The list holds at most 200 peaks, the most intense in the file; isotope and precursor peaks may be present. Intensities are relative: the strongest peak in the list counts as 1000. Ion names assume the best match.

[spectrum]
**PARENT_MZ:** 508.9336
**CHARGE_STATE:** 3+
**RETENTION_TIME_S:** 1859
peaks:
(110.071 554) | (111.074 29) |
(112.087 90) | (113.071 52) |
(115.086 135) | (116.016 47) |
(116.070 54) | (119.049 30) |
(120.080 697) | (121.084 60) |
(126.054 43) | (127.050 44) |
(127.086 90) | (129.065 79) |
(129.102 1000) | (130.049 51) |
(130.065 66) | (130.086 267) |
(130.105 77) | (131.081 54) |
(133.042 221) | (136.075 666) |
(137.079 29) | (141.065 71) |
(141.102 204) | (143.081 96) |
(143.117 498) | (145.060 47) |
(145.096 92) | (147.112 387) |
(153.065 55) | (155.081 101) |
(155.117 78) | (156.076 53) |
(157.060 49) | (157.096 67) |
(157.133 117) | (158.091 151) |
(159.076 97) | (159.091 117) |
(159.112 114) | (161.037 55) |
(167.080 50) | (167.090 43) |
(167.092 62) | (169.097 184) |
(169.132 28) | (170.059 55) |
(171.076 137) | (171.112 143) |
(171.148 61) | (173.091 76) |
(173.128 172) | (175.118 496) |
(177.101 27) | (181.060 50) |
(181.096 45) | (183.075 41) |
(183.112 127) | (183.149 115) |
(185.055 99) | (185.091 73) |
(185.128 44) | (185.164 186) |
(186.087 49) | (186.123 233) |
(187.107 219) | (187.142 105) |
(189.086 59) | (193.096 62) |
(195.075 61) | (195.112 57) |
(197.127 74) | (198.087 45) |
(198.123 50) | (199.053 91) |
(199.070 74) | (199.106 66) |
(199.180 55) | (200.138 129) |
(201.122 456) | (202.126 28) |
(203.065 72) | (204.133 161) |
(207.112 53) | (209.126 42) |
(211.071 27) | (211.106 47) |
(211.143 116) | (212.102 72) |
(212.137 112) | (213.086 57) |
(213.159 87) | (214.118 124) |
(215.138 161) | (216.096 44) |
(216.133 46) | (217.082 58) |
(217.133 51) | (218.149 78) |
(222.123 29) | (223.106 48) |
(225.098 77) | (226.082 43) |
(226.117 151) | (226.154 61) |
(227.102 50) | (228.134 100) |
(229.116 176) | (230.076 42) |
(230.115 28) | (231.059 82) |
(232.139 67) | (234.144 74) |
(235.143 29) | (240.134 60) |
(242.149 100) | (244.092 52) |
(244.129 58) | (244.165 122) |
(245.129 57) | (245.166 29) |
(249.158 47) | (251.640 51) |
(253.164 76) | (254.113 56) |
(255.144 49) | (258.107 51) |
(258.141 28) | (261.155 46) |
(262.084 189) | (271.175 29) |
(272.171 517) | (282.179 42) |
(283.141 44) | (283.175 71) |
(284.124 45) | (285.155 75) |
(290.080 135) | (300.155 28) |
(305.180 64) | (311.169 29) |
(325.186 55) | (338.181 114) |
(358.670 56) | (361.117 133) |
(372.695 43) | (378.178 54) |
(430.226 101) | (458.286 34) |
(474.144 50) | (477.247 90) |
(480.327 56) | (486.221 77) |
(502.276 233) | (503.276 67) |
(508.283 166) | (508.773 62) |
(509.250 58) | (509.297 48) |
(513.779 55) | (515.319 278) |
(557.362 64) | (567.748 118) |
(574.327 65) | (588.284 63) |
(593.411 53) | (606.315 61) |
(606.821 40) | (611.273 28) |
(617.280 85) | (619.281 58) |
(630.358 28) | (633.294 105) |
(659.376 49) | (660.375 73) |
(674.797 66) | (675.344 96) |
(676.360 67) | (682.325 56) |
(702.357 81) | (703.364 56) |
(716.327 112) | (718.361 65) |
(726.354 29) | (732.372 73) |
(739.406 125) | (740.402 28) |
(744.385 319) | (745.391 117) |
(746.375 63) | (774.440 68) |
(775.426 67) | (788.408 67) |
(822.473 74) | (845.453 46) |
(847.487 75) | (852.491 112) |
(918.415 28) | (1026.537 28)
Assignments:
y1 147.112
y2 234.144
y3 305.180
y5 515.319
y7 739.406
y8 852.491
b2 290.080
b3 361.117
y1-H2O 129.102
y1-NH3 130.086
y2-H2O 216.133
y4-NH3^2 201.122
y5-H2O^2 249.158
y11-NH3^2 574.327
a1 133.042
a2 262.084
Imm-H 110.071
Imm-H iso1 111.074
What it could be:
1) C[Carbamidomethyl]EAVNVISHPLASK (99%)
Modified residues: carbamidomethylation on C1; Chemical formula: C65H109N19O21S; Calculated mass: 1523.7766 Da; Precursor mass error: +1.5 ppm; Backbone bonds with an ion: 8 of 13; Source protein: H/ACA ribonucleoprotein complex subunit 2 (PTTT1_LOCUS7665, A0A8J9X1T8)

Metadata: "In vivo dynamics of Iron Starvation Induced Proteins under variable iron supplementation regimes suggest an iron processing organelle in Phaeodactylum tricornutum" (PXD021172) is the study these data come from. This sample is of Phaeodactylum tricornutum origin. Experimental condition: material: cells. The peptides come from proteins digested with trypsin. Instrument of acquisition: Q Exactive Plus.